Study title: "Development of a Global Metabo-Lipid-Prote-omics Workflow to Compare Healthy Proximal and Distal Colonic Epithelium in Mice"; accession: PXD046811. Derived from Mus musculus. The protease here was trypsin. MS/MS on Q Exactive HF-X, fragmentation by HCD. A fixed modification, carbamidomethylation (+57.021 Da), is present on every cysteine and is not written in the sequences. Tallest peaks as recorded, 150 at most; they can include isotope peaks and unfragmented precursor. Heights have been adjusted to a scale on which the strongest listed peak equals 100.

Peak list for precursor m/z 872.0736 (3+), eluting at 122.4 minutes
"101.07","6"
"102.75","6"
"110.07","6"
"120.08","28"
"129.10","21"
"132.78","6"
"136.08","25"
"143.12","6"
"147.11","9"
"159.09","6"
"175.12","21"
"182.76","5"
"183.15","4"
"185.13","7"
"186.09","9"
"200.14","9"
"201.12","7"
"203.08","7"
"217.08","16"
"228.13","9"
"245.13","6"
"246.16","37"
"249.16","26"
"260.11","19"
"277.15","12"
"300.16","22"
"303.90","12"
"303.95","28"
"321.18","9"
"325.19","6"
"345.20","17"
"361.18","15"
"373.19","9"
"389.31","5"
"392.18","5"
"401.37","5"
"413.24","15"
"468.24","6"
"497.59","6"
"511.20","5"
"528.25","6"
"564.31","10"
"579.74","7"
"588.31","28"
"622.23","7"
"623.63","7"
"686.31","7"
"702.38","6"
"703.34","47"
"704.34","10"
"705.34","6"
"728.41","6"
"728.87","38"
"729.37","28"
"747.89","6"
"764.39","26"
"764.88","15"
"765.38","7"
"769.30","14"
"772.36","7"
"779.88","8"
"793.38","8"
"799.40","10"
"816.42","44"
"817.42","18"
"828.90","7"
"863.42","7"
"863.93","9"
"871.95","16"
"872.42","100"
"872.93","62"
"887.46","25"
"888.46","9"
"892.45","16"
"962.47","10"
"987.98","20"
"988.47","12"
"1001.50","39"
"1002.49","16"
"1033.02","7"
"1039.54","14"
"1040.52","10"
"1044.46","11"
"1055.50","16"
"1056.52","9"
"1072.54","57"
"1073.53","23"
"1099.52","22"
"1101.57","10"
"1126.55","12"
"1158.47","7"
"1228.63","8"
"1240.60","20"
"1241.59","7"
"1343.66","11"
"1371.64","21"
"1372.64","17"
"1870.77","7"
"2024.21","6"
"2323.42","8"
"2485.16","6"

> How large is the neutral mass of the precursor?
The neutral mass is 2613.199 Da, from (m/z − 1.00728) × 3.

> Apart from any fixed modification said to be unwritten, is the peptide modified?
The answer is no.

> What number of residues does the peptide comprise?
Residues: 23.

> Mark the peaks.
y1 +R (175.12), y2 +A (246.16), y3 +D (361.18), y5 +NI (588.31), y6 +D (703.34), y7 +L (816.42), y8 +A (887.46), y9 +N (1001.50), y10 +A (1072.54), y12 +GV (1228.63), y13 +D (1343.66), y14 2+ +L (728.87), b2 +IY (277.15), b3 +D (392.18), b5 +DD (622.23), b6 +F (769.30), b9 +FQN (1158.47), y6-NH3 (686.31), y7-NH3 (799.40), y10-NH3 (1055.50), y18-H2O 2+ (987.98), y18-NH3 2+ (988.47), a2 (249.16), internal AL (185.13), internal AN (186.09), internal NL-CO (200.14), internal NL (228.13), internal ALD (300.16), Imm-Q (101.07), Imm-F (120.08), Imm-Y (136.08), y6 13C (704.34), y6 13C2 (705.34), y14 2+ 13C (729.37), y7 13C (817.42), y10 13C (1073.53)

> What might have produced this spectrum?
IYDDDFFQNLDGVANALDNIDAR, probability 99%